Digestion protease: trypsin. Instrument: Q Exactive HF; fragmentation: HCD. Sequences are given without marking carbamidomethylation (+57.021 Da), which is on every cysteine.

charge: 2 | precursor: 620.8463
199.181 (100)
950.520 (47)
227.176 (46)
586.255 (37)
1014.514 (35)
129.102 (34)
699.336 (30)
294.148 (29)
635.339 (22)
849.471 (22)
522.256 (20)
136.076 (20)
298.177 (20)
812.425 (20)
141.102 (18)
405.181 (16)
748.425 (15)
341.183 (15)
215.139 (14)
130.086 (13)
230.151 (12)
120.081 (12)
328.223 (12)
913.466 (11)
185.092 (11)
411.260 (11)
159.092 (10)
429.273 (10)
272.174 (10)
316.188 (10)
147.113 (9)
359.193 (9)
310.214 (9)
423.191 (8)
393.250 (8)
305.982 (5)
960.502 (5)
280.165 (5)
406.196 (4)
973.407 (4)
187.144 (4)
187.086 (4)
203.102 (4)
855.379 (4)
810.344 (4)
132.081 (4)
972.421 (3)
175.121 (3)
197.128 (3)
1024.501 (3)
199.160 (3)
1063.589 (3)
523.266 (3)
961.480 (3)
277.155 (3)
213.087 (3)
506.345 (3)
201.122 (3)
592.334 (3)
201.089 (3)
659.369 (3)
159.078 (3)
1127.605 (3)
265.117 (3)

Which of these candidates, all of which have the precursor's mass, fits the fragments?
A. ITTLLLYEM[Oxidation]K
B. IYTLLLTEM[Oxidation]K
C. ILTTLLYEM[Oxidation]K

Candidate C, ILTTLLYEM[Oxidation]K. A count of matched b and y ions gives 10 for A, 5 for B and 12 for C.

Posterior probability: 0.99
Peak annotations:
mz,ion
129.10,y1-H2O
130.09,y1-NH3
136.08,immonium Y
147.11,y1
185.09,int(TT-H2O)
187.14,int(LT-CO)
197.13,int(LT-H2O)
199.18,a2
203.10,int(TT)
215.14,int(LT)
227.18,b2
230.15,y2-CH4SO
277.16,int(LY)
294.15,y2
298.18,int(LTT-H2O)
310.21,b3-H2O
316.19,int(LTT)
328.22,b3
359.19,y3-CH4SO
405.18,y3-H2O
406.20,int(LYE)
411.26,b4-H2O
423.19,y3
429.27,b4
522.26,y4-CH4SO
586.26,y4
635.34,y5-CH4SO
699.34,y5
748.43,y6-CH4SO
812.43,y6
849.47,y7-CH4SO
913.47,y7
950.52,y8-CH4SO
1014.51,y8
1127.61,y9